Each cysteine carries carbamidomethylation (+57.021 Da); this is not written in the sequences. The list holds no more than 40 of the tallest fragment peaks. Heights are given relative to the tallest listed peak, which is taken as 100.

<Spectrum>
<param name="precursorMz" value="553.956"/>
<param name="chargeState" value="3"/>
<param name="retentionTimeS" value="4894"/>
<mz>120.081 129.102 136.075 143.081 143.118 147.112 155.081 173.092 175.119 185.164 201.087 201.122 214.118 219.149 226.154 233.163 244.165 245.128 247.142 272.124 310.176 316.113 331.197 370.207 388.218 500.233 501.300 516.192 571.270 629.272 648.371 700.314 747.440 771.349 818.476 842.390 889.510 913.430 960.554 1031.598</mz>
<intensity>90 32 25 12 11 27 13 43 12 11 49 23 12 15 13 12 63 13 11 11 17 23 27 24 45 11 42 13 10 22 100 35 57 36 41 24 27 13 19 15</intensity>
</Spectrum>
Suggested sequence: AEAEDIAAAAVFLGSPK
Match probability: 0.99
Lower-ranked matches: none found
PTMs: none | Residues the ladder does not order: A1-E2, E4-D5
Ions assigned:
120.081	imm F
129.102	y1-18
143.081	AA internal
147.112	y1
173.092	a2
201.087	b2
214.118	AAA internal
219.149	VF-28 internal
226.154	y2-18
244.165	y2
247.142	VF internal
272.124	b3
316.113	AED internal
331.197	y3
370.207	y4-18
388.218	y4
501.300	y5
516.192	b5
629.272	b6
648.371	y6
700.314	b7
747.440	y7
771.349	b8
818.476	y8
842.390	b9
889.510	y9
913.430	b10
960.554	y10

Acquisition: Organism of origin: Nasonia vitripennis. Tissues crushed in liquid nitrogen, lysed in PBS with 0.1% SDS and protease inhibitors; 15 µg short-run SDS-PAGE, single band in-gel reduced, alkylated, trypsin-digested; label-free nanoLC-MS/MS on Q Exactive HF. The sample was digested using trypsin. The peptides were measured on Q Exactive HF.